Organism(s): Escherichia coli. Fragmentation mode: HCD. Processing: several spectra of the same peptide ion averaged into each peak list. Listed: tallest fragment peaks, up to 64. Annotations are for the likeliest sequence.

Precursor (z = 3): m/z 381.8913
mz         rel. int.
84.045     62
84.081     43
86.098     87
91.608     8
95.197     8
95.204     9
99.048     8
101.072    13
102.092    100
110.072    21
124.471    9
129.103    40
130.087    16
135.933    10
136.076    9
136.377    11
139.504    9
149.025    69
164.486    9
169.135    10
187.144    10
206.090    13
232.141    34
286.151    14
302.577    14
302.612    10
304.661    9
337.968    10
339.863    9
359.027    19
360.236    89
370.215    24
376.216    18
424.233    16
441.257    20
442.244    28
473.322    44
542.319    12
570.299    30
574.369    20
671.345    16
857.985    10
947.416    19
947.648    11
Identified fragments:
m/z 360.236: y3
m/z 473.322: y4
m/z 574.369: y5
m/z 286.151: b2
m/z 442.244: b4
m/z 570.299: b5
m/z 671.345: b6
m/z 129.103: y1-H2O
m/z 130.087: y1-NH3
m/z 424.233: b4-H2O
m/z 376.216: parent-NH3^3
m/z 441.257: RVGQ internal
m/z 84.045: immonium E-H2O
m/z 84.081: immonium K-NH3
m/z 86.098: immonium L/I
m/z 101.072: immonium Q
Proposed sequence: ERVGQTLGRK (very strong)
Chemical formula: C47H86N18O15
Calculated monoisotopic mass: 1142.6520 Da
Cleavages seen: 5 of 9
Species: Escherichia coli
Residues whose order the peaks leave open: E1-R2, V3-G4, G8-K10